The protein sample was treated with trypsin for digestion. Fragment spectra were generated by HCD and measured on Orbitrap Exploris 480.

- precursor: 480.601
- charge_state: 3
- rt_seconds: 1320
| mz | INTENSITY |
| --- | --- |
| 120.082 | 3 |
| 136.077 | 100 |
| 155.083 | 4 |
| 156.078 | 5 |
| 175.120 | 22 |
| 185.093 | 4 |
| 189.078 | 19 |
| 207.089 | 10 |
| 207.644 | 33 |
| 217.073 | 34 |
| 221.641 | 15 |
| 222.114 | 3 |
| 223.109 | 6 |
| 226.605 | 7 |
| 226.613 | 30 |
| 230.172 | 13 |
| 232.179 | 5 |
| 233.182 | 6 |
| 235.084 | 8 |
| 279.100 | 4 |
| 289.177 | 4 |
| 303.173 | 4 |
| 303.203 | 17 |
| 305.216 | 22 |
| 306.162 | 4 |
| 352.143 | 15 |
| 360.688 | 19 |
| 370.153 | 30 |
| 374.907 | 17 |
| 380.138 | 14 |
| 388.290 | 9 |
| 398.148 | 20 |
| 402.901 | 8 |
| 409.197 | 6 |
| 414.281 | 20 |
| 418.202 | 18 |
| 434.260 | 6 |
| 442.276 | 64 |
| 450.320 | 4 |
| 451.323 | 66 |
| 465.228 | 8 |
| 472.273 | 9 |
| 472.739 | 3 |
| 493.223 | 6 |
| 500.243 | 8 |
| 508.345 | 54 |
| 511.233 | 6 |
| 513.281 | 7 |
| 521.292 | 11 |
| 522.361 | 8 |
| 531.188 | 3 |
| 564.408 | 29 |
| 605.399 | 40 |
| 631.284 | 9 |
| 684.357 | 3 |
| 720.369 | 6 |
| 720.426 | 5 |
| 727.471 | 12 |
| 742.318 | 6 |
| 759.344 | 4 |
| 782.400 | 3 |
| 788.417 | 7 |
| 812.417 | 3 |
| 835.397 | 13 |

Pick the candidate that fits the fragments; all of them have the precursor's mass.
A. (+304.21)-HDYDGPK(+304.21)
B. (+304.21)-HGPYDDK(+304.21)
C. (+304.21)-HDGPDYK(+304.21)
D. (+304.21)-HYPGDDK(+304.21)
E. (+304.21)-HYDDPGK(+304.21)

Choice E, (+304.21)-HYDDPGK(+304.21). Matched b and y ions stand at 10 for A, 3 for B, 3 for C, 4 for D and 12 for E.

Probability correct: 0.99
Peak labels: Y immonium = 136.077 | internal PG = 155.083 | b1++ = 221.641 | internal YD = 279.100 | b2++ = 303.173 | y3++ = 303.203 | whole tag = 305.216 | b3++ = 360.688 | b4-H2O++ = 409.197 | a1 = 414.281 | b4++ = 418.202 | b1 = 442.276 | y1 = 451.323 | y2 = 508.345 | y3 = 605.399 | b3 = 720.369 | y4 = 720.426 | b4 = 835.397
Probable co-eluting peptide: (+304.21)-ESYQMGHMR [z=3] - y1 = 175.120 | y2 = 306.162 | y4 = 500.243 | b2 = 521.292 | y5 = 631.284 | b3 = 684.357 | y6 = 759.344 | b4 = 812.417